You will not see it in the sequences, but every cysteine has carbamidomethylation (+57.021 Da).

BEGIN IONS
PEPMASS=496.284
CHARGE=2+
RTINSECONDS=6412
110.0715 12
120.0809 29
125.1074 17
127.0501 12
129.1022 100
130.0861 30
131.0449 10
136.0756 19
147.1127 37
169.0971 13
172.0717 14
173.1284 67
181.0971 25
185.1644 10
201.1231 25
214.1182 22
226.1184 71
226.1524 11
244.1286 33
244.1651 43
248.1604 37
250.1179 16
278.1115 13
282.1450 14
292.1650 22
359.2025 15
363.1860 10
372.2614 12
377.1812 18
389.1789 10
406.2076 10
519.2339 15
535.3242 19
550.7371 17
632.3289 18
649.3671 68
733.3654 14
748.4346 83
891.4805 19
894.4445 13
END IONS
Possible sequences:
1) [Carbamyl]-SIVNYKPK (confidence 0.99)
PTMs: carbamylation on the N-terminus | Monoisotopic mass: 990.5498 Da | Protein match: Alpha-actinin-1 (ACTN1, P12814) | Precursor neutral mass: 990.553 Da
Ions assigned: [(129.10, "y1-H2O"), (130.09, "y1-NH3"), (131.04, "b1"), (136.08, "imm(Y)"), (147.11, "y1"), (214.12, "VN internal"), (226.12, "b2-H2O"), (244.13, "b2"), (244.17, "y2"), (250.12, "NY-CO internal"), (278.11, "NY internal"), (292.17, "YK internal"), (372.26, "y3"), (377.18, "VNY internal"), (406.21, "NYK internal"), (535.32, "y4"), (649.37, "y5"), (748.43, "y6")]

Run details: Sample species: Homo sapiens. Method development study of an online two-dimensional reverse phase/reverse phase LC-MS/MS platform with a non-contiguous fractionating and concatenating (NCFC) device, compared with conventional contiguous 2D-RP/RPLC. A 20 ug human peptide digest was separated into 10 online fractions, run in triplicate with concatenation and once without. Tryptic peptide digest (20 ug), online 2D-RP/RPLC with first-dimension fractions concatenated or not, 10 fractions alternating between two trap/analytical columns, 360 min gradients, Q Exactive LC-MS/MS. Digestion enzyme: trypsin. Fragmented by HCD.